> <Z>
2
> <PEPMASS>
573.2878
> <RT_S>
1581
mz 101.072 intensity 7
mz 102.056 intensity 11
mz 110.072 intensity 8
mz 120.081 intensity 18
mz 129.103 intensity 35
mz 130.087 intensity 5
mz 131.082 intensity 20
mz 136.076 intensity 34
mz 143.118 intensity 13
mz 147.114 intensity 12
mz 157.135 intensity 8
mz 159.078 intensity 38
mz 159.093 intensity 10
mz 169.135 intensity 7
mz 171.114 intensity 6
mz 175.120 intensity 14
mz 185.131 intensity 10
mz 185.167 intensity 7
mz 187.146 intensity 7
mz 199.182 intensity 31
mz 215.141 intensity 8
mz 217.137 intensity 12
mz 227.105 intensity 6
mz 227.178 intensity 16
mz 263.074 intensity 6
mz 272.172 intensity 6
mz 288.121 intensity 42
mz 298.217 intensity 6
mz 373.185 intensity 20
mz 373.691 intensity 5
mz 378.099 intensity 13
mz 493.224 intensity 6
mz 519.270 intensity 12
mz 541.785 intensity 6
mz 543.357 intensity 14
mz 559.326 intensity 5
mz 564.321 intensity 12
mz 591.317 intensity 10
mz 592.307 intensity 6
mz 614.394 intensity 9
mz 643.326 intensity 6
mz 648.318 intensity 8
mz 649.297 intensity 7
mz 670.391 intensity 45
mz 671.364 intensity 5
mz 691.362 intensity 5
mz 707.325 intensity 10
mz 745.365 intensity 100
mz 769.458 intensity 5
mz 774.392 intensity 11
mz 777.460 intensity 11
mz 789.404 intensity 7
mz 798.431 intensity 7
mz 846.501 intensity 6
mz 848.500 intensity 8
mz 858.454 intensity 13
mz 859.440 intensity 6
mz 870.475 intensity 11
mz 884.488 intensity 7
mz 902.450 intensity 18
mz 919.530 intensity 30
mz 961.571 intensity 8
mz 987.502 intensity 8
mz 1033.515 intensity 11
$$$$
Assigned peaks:
  745.365 y6
  288.121 b3
  159.078 b2
  373.185 y6^2
  131.082 a2
  175.120 y1
  858.454 y7
  519.270 y4
  102.056 E immonium
  159.093 W immonium
  648.318 y5
  987.502 y8
Candidate peptides:
1. SAELPEWTGR (confidence 99%)
Mods: none | Elemental formula: C50H76N14O17 | Calculated monoisotopic mass: 1144.5513 Da | Mass error: +8.5 ppm | Share of listed intensity explained: 34% | Bonds covered: 6 of 9 | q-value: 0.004 | From protein: Hydrogenase (C3Y92_00585, A0A4P6HHI9) | Residues: 160-169 | Neutral mass: 1144.561 Da

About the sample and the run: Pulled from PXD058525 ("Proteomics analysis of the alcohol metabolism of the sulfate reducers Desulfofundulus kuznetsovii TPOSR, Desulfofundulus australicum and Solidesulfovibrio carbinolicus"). Conditions of this sample: material: cells; genotype: wild type; treatment: electron donor: methanol; dose: 20 mM; medium: sulfate basal medium with cobalt and vitamin B12; time: mid-exponential phase. Digest: trypsin. Measured on Orbitrap Exploris 480 (HCD).